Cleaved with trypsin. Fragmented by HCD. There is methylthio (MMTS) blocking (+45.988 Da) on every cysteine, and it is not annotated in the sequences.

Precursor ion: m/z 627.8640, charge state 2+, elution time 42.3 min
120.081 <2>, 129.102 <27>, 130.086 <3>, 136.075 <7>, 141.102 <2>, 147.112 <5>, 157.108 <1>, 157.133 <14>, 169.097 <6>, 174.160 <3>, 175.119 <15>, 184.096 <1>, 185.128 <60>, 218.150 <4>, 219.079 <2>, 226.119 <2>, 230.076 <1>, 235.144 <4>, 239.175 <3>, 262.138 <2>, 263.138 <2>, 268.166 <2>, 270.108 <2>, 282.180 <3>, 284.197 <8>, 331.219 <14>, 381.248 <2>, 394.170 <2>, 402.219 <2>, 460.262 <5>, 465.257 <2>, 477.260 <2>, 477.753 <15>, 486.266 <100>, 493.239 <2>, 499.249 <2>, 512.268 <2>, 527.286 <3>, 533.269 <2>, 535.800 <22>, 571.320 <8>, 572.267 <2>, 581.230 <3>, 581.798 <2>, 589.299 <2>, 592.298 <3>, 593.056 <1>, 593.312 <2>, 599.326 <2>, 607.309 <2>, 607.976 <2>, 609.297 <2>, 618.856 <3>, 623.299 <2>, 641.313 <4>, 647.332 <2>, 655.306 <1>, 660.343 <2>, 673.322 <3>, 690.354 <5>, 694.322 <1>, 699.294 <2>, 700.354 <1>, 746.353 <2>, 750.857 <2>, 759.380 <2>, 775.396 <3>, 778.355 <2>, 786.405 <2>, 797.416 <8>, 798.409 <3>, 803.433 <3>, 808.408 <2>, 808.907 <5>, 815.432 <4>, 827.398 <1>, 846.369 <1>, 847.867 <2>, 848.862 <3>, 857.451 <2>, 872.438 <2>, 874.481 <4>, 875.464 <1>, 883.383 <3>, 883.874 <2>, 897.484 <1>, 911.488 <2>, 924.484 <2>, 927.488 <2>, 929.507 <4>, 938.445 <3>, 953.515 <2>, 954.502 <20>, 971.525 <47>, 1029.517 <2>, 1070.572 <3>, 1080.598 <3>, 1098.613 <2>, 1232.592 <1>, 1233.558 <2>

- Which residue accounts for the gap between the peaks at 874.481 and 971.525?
  The spacing comes out at 97.044. That corresponds to proline (P), residue mass 97.053.

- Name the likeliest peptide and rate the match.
    IAVPALTEERR: 0.99

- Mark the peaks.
  141.102 (PA-CO internal), 157.108 (y1-H2O), 157.133 (a2), 169.097 (PA internal), 175.119 (y1), 185.128 (b2), 268.166 (AVP internal), 282.180 (PAL internal), 284.197 (b3), 331.219 (y2), 381.248 (b4), 402.219 (y6²⁺), 460.262 (y3), 477.260 (y8-H2O²⁺), 477.753 (y8-NH3²⁺), 486.266 (y8²⁺), 512.268 (PALTE internal), 527.286 (y9-NH3²⁺), 535.800 (y9²⁺), 571.320 (y10²⁺), 589.299 (y4), 618.856 (p-H2O²⁺), 641.313 (PALTEE internal), 673.322 (y5-NH3), 690.354 (y5), 786.405 (y6-NH3), 803.433 (y6), 857.451 (y7-NH3), 874.481 (y7), 953.515 (y8-H2O), 954.502 (y8-NH3), 971.525 (y8), 1080.598 (b10)